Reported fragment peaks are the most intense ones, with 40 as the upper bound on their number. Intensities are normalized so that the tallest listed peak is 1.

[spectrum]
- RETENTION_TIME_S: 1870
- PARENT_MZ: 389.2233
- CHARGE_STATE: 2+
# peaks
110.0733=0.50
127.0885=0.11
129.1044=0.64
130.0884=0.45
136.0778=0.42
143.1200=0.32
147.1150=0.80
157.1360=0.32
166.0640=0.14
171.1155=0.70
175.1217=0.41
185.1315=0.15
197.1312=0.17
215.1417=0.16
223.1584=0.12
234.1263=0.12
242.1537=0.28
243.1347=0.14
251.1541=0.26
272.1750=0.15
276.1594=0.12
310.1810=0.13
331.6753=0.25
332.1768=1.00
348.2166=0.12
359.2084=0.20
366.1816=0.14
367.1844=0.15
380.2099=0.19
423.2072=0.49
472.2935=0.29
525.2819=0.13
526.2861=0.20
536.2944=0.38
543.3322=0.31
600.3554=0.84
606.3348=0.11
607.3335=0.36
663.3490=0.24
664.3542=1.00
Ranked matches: {"LGALTM(ox)R": "99%"}
Chemical formula: C32H60N10O10S
Precursor error: +13.6 ppm
Matched intensity: 43%
Source protein: Phosphate acyltransferase (plsX, A0A1D2LY31)
Organism: Brochothrix thermosphacta
Peak labels: 143.12 a2; 171.12 b2; 175.12 y1; 242.15 b3; 359.21 y3-CH4SO; 423.21 y3; 472.29 y4-CH4SO; 536.29 y4; 543.33 y5-CH4SO; 600.36 y6-CH4SO; 607.33 y5; 664.35 y6

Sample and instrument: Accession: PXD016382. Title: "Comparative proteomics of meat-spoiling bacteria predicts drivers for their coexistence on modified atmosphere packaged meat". Sample details: material: bacterial cells; medium: meat simulation medium; time: exponential growth phase. Digestion of the proteins employed trypsin. The instrument was Q Exactive HF-X, and the fragmentation method was HCD.